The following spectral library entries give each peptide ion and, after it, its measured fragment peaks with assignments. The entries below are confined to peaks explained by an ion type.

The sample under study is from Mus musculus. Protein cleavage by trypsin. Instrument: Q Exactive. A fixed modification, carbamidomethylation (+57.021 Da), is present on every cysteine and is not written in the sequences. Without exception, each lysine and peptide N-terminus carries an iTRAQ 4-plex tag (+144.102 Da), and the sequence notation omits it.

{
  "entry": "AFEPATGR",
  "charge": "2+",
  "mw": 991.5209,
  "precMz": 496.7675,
  "peak_list": [[501.278, 100, "y5"], [175.119, 46, "y1"], [145.108, 42, "intact tag"], [777.389, 39, "y7"], [492.258, 32, "b3"], [216.146, 22, "b1"], [188.151, 18, "a1"], [484.251, 18, "y5-NH3"], [660.347, 15, "b5"], [158.092, 14, "y1-NH3"], [630.321, 13, "y6"], [363.215, 10, "b2"], [316.161, 9, "y3-NH3"], [464.263, 8, "a3"], [270.144, 7, "internal PAT"], [169.097, 6, "internal PA"], [215.114, 6, "y2-NH3"], [112.087, 5, "imm(R-NH3)"], [612.311, 5, "y6-H2O"], [232.140, 4, "y2"], [589.311, 4, "b4"], [335.219, 4, "a2"], [404.224, 4, "y4"], [252.134, 4, "internal PAT-H2O"], [333.191, 4, "y3"], [120.081, 4, "imm(F)"], [387.199, 4, "y4-NH3"], [483.268, 3, "y5-H2O"]]
}
Chance of being right: 0.99

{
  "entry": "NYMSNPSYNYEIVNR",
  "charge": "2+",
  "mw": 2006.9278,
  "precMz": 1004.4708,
  "peak_list": [[259.152, 100, "b1"], [422.215, 93, "b2"], [1254.610, 77, "y10"], [145.108, 60, "intact tag"], [175.119, 60, "y1"], [754.329, 34, "b5"], [525.263, 32, "a3"], [394.220, 30, "a2"], [553.255, 27, "b3"], [501.316, 26, "y4"], [278.113, 25, "internal YN"], [622.279, 22, "b4-H2O"], [231.157, 22, "a1"], [272.135, 21, "y2-NH3"], [907.461, 18, "y7"], [136.076, 18, "imm(Y)"], [1455.684, 18, "y12"], [1368.653, 17, "y11"], [1070.525, 17, "y8"], [793.421, 17, "y6"], [1157.559, 17, "y9"], [407.155, 16, "internal NYE"], [212.103, 15, "internal NP"], [890.432, 15, "y7-NH3"], [630.358, 14, "y5"], [737.308, 13, "b5-NH3"], [289.162, 12, "y2"], [388.230, 12, "y3"], [625.263, 12, "internal PSYNY"], [462.200, 10, "internal NPSY"], [1586.725, 9, "y13"], [250.119, 8, "internal YN-CO"]]
}
Chance of being right: 0.99